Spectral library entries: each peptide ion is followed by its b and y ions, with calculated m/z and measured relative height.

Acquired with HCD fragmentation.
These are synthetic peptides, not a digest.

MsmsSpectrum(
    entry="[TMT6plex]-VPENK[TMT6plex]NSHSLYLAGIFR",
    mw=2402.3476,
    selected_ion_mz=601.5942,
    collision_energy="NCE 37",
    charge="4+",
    peak_list=[(175.119,0.440,"y1"),(322.187,0.070,"y2"),(329.239,0.800,"b1"),(435.271,0.060,"y3"),(455.594,0.230,"b8 3+"),(484.605,0.390,"b9 3+"),(492.293,0.320,"y4"),(513.821,0.400,"b5 2+"),(555.334,0.170,"b3"),(563.330,0.690,"y5"),(570.843,0.480,"b6 2+"),(576.654,0.040,"b11 3+"),(614.359,1.000,"b7 2+"),(632.346,0.120,"y11 2+"),(657.035,0.050,"b14 3+"),(669.377,0.110,"b4"),(676.414,0.580,"y6"),(682.888,0.080,"b8 2+"),(692.379,0.040,"y16 3+"),(726.404,0.080,"b9 2+"),(782.946,0.040,"b10 2+"),(839.477,0.620,"y7"),(952.561,0.280,"y8"),(1039.594,0.330,"y9"),(1041.591,0.060,"b15 2+")]
)

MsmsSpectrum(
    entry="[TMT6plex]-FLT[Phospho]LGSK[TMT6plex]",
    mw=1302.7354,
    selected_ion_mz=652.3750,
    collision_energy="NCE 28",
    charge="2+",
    peak_list=[(376.276,0.220,"y1"),(377.239,0.290,"b1"),(463.308,0.120,"y2"),(490.323,0.320,"b2"),(520.329,0.500,"y3"),(633.413,1.000,"y4"),(671.337,0.080,"b3"),(784.421,0.030,"b4"),(814.427,0.020,"y5"),(841.442,0.040,"b5"),(927.511,0.040,"y6"),(928.474,0.020,"b6")]
)

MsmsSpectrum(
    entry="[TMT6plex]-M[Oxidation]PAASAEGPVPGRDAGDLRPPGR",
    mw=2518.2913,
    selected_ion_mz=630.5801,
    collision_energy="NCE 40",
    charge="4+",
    peak_list=[(175.119,0.060,"y1"),(213.627,0.050,"y4 2+"),(291.677,0.020,"y5 2+"),(329.193,0.030,"y3"),(348.219,1.000,"y6 2+"),(377.206,0.060,"b1"),(426.246,0.250,"y4"),(469.762,0.070,"y9 2+"),(527.275,0.010,"y10 2+"),(539.625,0.060,"y16 3+"),(545.295,0.010,"b3"),(616.333,0.020,"b4"),(682.363,0.020,"y13 2+"),(695.431,0.030,"y6"),(703.365,0.020,"b5"),(715.038,0.060,"y22 3+"),(774.402,0.010,"b6"),(780.424,0.010,"y15 2+"),(808.934,0.020,"y16 2+"),(873.456,0.010,"y17 2+"),(903.444,0.010,"b7"),(912.941,0.020,"b17 2+"),(938.517,0.010,"y9"),(952.490,0.010,"y19 2+"),(960.466,0.020,"b8"),(988.009,0.010,"y20 2+")]
)

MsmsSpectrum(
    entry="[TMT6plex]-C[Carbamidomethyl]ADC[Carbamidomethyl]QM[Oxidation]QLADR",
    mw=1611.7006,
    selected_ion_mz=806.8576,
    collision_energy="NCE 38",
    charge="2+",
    peak_list=[(175.119,1.000,"y1"),(290.146,0.065,"y2"),(361.183,0.097,"y3"),(390.201,0.355,"b1"),(461.238,0.129,"b2"),(474.267,0.065,"y4"),(576.265,0.807,"b3"),(602.326,0.097,"y5"),(736.296,0.161,"b4"),(864.354,0.290,"b5"),(1037.450,0.032,"y8")]
)

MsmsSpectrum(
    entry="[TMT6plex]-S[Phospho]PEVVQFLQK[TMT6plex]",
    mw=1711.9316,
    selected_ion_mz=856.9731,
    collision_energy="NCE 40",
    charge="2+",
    peak_list=[(376.276,1.000,"y1"),(397.169,0.860,"b1"),(504.334,0.580,"y2"),(617.418,0.460,"y3"),(623.264,0.150,"b3"),(722.332,0.140,"b4"),(764.487,0.450,"y4"),(821.401,0.100,"b5"),(892.545,0.350,"y5"),(949.459,0.040,"b6"),(991.614,0.280,"y6"),(1090.682,0.100,"y7"),(1219.725,0.050,"y8"),(1316.778,0.230,"y9")]
)

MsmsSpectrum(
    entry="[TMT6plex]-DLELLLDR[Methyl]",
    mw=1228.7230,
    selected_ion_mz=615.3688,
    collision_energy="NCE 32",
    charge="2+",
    peak_list=[(189.135,1.000,"y1"),(304.162,0.050,"y2"),(345.197,0.220,"b1"),(417.246,0.040,"y3"),(458.281,0.080,"b2"),(530.330,0.040,"y4"),(587.324,0.380,"b3"),(643.414,0.150,"y5"),(700.408,0.260,"b4"),(772.456,0.060,"y6"),(813.492,0.290,"b5"),(885.540,0.150,"y7"),(926.576,0.120,"b6"),(1041.603,0.530,"b7")]
)

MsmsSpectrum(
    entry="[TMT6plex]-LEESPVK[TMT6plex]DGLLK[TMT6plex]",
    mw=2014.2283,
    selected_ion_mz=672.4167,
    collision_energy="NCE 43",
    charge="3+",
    peak_list=[(330.236,0.030,"y4 2+"),(343.254,0.780,"b1"),(376.276,0.950,"y1"),(472.297,1.000,"b2"),(489.360,0.430,"y2"),(566.379,0.060,"y6 2+"),(601.339,0.890,"b3"),(602.444,0.090,"y3"),(621.379,0.050,"b7 2+"),(659.465,0.700,"y4"),(678.892,0.220,"b8 2+"),(688.371,0.640,"b4"),(707.403,0.100,"b9 2+"),(763.945,0.060,"b10 2+"),(774.492,0.250,"y5"),(785.424,0.120,"b5"),(884.493,0.200,"b6")]
)

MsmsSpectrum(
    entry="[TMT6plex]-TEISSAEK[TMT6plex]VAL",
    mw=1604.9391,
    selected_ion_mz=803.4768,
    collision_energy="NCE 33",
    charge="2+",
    peak_list=[(331.218,0.160,"b1"),(460.260,0.340,"b2"),(573.345,0.240,"b3"),(638.372,0.020,"y10 2+"),(652.877,0.600,"b8 2+"),(659.465,0.160,"y4"),(660.377,0.120,"b4"),(702.411,1.000,"b9 2+"),(737.930,0.820,"b10 2+"),(818.446,0.070,"b6"),(859.545,0.070,"y6"),(946.577,0.100,"y7"),(947.488,0.130,"b7"),(1033.609,0.230,"y8"),(1146.693,0.160,"y9"),(1275.736,0.100,"y10")]
)

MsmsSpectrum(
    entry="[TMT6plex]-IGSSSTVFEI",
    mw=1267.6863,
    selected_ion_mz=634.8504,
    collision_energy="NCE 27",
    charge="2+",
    peak_list=[(132.102,0.060,"y1"),(261.145,0.100,"y2"),(343.254,0.220,"b1"),(408.213,0.150,"y3"),(762.419,0.290,"b6"),(861.488,1.000,"b7"),(1008.556,0.340,"b8"),(1137.599,0.120,"b9")]
)

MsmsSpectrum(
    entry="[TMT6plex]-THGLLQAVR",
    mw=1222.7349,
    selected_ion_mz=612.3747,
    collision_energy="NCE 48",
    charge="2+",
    peak_list=[(175.119,1.000,"y1"),(274.187,0.090,"y2"),(319.695,0.320,"b4 2+"),(331.218,0.410,"b1"),(345.224,0.120,"y3"),(376.237,0.060,"b5 2+"),(447.269,0.030,"y8 2+"),(468.277,0.220,"b2"),(473.283,0.080,"y4"),(525.298,0.860,"b3"),(586.367,0.100,"y5"),(638.382,0.520,"b4"),(699.451,0.050,"y6"),(751.466,0.200,"b5"),(756.473,0.220,"y7"),(879.525,0.070,"b6"),(893.532,0.120,"y8")]
)

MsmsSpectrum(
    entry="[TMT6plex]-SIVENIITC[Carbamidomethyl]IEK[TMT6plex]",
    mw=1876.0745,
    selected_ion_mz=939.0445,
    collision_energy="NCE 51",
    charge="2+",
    peak_list=[(317.202,1.000,"b1"),(376.276,0.120,"y1"),(430.286,0.560,"b2"),(505.318,0.060,"y2"),(529.355,0.280,"b3"),(618.402,0.020,"y3"),(658.397,0.330,"b4"),(772.440,0.250,"b5"),(778.433,0.010,"y4"),(879.481,0.010,"y5"),(885.524,0.030,"b6")]
)

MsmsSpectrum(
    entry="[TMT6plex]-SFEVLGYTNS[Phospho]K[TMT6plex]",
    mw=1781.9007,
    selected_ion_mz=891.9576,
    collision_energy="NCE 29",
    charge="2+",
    peak_list=[(317.202,0.300,"b1"),(376.276,1.000,"y1"),(464.271,0.230,"b2"),(593.313,0.800,"b3"),(692.382,0.710,"b4"),(758.365,0.110,"y4"),(805.466,0.760,"b5"),(862.487,0.390,"b6"),(978.450,0.230,"y6"),(1025.551,0.250,"b7"),(1126.598,0.110,"b8"),(1190.602,0.080,"y8"),(1240.641,0.160,"b9")]
)

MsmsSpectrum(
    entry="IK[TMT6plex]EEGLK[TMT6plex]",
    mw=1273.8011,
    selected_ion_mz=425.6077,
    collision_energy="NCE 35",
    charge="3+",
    peak_list=[(236.178,0.030,"b2 2+"),(245.184,0.010,"y2 2+"),(300.700,0.020,"b3 2+"),(376.276,1.000,"y1"),(471.349,0.310,"b2"),(489.360,0.190,"y2"),(546.381,0.630,"y3"),(581.366,0.280,"y6 2+"),(600.392,0.200,"b3"),(675.424,0.130,"y4"),(729.434,0.020,"b4"),(786.456,0.090,"b5"),(804.466,0.050,"y5")]
)

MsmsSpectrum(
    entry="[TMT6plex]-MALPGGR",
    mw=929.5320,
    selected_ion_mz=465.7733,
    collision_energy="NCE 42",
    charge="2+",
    peak_list=[(175.119,0.430,"y1"),(232.140,0.050,"y2"),(289.162,0.030,"y3"),(361.211,0.420,"b1"),(386.215,0.460,"y4"),(432.248,1.000,"b2"),(499.299,0.090,"y5"),(545.332,0.620,"b3"),(570.336,0.180,"y6"),(642.385,0.010,"b4"),(699.406,0.050,"b5")]
)